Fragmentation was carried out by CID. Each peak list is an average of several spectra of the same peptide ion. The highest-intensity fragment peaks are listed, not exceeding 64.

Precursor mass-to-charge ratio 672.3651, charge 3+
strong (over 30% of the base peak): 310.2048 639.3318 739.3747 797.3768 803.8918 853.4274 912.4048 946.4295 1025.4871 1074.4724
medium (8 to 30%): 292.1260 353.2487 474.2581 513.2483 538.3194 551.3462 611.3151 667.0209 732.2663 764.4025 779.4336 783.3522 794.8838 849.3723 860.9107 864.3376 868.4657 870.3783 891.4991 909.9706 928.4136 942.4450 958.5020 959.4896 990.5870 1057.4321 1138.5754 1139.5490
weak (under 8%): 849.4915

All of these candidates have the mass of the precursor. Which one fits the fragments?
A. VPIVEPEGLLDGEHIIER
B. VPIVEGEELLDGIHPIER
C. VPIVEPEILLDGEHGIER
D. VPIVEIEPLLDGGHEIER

VPIVEPEILLDGEHGIER, labeled C.

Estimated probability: 0.99
Marked peaks:
310.20 b3
474.26 y4
513.25 y9²⁺
538.32 b5
611.32 y5
639.33 y17³⁺
739.37 y13²⁺
764.40 b7
794.88 y14-H2O²⁺
797.38 y7
803.89 y14²⁺
853.43 y15²⁺
909.97 y16²⁺
912.40 y8
958.50 y17²⁺
990.59 b9
1025.49 y9
1138.58 y10